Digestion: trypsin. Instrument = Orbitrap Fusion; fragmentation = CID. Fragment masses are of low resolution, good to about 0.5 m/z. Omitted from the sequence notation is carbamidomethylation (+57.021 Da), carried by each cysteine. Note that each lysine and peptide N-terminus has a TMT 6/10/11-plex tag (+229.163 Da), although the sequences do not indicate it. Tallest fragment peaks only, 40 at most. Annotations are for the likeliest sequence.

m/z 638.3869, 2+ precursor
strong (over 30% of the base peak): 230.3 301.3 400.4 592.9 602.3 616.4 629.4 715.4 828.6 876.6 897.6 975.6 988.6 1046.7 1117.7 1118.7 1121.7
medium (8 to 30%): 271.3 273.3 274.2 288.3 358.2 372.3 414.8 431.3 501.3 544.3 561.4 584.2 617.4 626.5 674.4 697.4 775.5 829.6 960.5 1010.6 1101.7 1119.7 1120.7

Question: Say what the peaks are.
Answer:
- 876.6: y(7)
- 975.6: y(8)
- 715.4: b(5)
- 828.6: b(6)
- 301.3: b(1)
- 400.4: b(2)
- 988.6: b(7)
- 602.3: b(4)
- 629.4: p-H2O^2
- 775.5: y(6)
- 431.3: y(3)-NH3
- 697.4: b(5)-H2O
- 561.4: y(4)
- 501.3: b(3)
- 273.3: a(1)
- 372.3: a(2)
- 544.3: y(4)-NH3
- 674.4: y(5)
- 1101.7: b(8)
- 288.3: y(2)
- 271.3: y(2)-NH3
- 829.6: b(6)+i

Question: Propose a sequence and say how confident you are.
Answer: {"AVTTILCIR": "99%"}

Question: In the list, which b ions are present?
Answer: b1, b2, b3, b4, b5, b6, b7 and b8.

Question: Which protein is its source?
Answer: Trehalose-phosphatase TPS2 (PAPYR_8260, A0ABQ8UB41), residues 292 to 300.

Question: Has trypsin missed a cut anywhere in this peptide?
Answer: None.